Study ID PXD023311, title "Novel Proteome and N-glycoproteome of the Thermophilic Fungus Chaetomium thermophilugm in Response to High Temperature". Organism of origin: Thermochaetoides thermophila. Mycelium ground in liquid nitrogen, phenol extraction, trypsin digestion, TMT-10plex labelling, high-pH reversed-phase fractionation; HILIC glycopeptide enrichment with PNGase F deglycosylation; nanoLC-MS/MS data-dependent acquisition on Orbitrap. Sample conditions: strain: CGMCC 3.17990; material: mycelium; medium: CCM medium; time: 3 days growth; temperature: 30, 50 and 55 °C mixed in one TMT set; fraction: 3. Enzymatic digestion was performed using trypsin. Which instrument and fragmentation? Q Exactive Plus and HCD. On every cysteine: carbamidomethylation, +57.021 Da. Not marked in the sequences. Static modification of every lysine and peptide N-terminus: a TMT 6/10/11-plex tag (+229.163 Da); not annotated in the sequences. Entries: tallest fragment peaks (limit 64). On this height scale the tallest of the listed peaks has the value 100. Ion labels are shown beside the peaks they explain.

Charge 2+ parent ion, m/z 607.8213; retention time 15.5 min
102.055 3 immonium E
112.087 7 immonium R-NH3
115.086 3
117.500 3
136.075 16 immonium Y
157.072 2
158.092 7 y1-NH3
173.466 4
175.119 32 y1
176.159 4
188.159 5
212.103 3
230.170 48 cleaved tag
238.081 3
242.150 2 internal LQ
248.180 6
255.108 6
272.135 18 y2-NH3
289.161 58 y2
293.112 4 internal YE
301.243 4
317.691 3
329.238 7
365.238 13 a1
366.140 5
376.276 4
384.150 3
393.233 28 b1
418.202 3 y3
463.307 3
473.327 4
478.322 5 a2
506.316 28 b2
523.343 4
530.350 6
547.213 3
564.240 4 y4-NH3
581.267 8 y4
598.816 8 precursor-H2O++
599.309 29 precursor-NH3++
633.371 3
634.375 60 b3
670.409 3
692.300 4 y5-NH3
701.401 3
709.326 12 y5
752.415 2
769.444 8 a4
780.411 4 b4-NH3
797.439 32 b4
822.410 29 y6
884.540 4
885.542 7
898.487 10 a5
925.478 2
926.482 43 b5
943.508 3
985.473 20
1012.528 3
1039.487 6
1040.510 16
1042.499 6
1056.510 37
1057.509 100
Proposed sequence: YLQYENR (prob. 99%)
Mods: only the fixed ones
Calculated monoisotopic mass: 1213.6294 Da
Precursor mass error: -1.1 ppm
Bond coverage: 6 of 6
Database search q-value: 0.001
Species: Chaetomium thermophilum
Measured neutral mass: 1213.628 Da